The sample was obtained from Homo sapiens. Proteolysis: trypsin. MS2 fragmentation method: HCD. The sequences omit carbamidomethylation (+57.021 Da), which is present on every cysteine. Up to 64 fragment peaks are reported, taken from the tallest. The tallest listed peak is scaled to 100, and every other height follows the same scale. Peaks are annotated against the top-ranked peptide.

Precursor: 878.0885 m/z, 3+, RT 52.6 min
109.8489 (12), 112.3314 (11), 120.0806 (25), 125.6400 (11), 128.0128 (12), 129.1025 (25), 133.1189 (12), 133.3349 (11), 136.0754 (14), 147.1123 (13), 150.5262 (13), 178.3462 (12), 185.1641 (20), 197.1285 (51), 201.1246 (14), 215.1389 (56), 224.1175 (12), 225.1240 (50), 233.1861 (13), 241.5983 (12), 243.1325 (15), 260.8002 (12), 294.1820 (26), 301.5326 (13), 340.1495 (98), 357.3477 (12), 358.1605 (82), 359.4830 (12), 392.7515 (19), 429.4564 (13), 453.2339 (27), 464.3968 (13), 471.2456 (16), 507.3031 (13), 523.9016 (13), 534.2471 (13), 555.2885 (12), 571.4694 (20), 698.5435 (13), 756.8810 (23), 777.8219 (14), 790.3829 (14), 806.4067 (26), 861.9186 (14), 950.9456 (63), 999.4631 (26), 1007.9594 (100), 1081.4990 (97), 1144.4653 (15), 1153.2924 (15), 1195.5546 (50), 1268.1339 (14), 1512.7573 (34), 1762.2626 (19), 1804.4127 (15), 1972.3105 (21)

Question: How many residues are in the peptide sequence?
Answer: 21 residues.

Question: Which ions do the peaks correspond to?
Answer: 147.1123 -> y1 +K; 294.1820 -> y2 +F; 197.1285 -> y3(2+) +V; 1512.7573 -> y12; 756.8810 -> y12(2+); 806.4067 -> y13(2+) +V; 950.9456 -> y15(2+) +CE; 1007.9594 -> y16(2+) +N; 1081.4990 -> y17(2+) +F; 1195.5546 -> y19(2+) +DL; 243.1325 -> b2 +(ac)-SL; 358.1605 -> b3 +D; 471.2456 -> b4 +L; 129.1025 -> y1-18; 861.9186 -> y14-18(2+); 999.4631 -> y16-17(2+); 225.1240 -> b2-18; 340.1495 -> b3-18; 453.2339 -> b4-18; 215.1389 -> a2; 201.1246 -> VT internal; 120.0806 -> F immonium; 136.0754 -> Y immonium

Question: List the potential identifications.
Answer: (ac)-SLDLFNCEVTNLNDYRENVFK [90%]